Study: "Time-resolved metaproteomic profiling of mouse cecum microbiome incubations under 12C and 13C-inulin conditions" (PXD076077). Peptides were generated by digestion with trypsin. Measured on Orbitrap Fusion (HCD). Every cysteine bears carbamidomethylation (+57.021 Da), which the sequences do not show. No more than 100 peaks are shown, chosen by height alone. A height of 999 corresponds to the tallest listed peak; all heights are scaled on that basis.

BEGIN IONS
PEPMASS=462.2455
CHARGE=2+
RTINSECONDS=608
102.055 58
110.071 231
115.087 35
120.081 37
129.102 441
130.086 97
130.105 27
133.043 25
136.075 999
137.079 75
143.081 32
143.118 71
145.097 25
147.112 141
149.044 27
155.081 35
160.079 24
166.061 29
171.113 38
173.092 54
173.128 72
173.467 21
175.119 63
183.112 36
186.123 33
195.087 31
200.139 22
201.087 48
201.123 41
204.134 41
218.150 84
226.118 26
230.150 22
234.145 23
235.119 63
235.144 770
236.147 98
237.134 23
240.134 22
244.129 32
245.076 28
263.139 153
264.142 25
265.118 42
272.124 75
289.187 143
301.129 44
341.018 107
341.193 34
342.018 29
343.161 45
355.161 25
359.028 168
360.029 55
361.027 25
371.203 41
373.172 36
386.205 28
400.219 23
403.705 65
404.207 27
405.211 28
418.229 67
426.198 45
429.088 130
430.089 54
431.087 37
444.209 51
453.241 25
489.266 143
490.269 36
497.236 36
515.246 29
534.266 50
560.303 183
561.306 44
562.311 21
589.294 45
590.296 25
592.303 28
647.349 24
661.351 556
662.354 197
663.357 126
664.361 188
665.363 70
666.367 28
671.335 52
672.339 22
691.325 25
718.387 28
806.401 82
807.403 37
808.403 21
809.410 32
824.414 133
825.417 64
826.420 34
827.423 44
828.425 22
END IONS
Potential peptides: {"VYTAAEAAK": "99%"}
PTMs: none | Elemental formula: C41H66N10O14 | Precursor error: +0.5 ppm | Share of listed intensity explained: 68% | Cleavages seen: 8 of 8 | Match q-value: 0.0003 | Order not fixed by the main ion series: none
Peak identities: y1+ 147.112, y2+ 218.150, y3+ 289.187, y4+ 418.229, y5+ 489.266, y6+ 560.303, y7+ 661.351, y8+ 824.414, b2+ 263.139, y1-H2O+ 129.102, y1-NH3+ 130.086, y2-H2O+ 200.139, y2-NH3+ 201.123, y4-H2O+ 400.219, y8-H2O+ 806.401, y8-H2O++ 403.705, a2+ 235.144, prec-H2O++ 453.241, internal-AA-CO 115.087, internal-AA 143.081, internal-TA-CO 145.097, internal-TA-H2O 155.081, internal-TA 173.092, internal-AE 201.087, internal-TAA-H2O 226.118, internal-TAA 244.129, internal-YT 265.118, internal-AAE 272.124, internal-AAEA 343.161, internal-TAAE 373.172, imm E 102.055, imm Y 136.075, y1-H2O+ isotope 130.105, imm Y isotope 137.079, a2+ isotope 236.147, b2+ isotope 264.142, y8-H2O++ isotope 404.207, y5+ isotope 490.269, y6+ isotope 561.306, y6+ 2nd isotope 562.311, y7+ isotope 662.354, y7+ 2nd isotope 663.357, y8-H2O+ isotope 807.403, y8-H2O+ 2nd isotope 808.403, y8+ isotope 825.417, y8+ 2nd isotope 826.420